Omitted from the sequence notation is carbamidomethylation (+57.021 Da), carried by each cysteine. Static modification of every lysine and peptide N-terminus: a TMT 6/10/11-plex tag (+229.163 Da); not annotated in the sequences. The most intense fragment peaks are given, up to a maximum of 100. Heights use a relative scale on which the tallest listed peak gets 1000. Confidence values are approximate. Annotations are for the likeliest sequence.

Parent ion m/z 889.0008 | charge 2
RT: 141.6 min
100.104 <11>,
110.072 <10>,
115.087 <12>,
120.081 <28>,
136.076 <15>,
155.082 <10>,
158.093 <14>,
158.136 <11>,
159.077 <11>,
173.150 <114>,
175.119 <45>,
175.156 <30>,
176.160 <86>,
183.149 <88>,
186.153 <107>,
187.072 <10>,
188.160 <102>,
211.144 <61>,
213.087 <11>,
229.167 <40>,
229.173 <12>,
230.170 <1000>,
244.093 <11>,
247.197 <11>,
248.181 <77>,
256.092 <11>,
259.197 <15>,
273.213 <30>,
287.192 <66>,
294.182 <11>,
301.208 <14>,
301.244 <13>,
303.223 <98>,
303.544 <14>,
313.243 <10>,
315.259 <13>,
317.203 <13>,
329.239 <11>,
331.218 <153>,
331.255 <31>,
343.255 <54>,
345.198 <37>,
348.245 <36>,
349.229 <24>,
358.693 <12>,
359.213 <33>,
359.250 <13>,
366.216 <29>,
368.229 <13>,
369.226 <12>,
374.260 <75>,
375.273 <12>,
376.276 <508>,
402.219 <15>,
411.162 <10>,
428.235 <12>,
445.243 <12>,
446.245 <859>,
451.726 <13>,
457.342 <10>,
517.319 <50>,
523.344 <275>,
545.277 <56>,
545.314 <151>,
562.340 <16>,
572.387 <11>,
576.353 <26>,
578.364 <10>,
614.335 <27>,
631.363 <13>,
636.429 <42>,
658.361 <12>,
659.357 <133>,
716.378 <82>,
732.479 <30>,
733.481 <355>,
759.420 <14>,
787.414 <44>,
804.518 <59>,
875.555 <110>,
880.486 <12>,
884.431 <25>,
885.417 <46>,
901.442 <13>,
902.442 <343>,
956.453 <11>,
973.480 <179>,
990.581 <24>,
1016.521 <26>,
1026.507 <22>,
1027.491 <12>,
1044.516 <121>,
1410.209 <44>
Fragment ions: F immonium (120.081), int. AD-28 (159.077), int. PL-28 (183.149), int. AD (187.072), int. PL (211.144), intact tag (230.170), int. GAD (244.093), a1 (303.223), b1 (331.218), y1-17 (359.250), y1 (376.276), b2-18 (428.235), b2 (446.245), a3 (517.319), y2 (523.344), b3 (545.314), a4 (631.363), y3 (636.429), b4 (659.357), b5 (716.378), y4 (733.481), a6 (759.420), b6 (787.414), y5 (804.518), y6 (875.555), p-17^2+ (880.486), b7-18 (884.431), b7-17 (885.417), b7 (902.442), b8-17 (956.453), b8 (973.480), y7 (990.581), a9 (1016.521), b9-18 (1026.507), b9-17 (1027.491), b9 (1044.516)
Putative peptide: TDVNGADAAPLFK
Confidence: 99%
Cleavages seen: 12 of 12; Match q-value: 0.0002; Neutral mass: 1775.987 Da

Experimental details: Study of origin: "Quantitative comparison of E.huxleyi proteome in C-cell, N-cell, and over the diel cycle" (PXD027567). Biological source: Emiliania huxleyi. Enzyme: trypsin. Instrument: Q Exactive HF, HCD.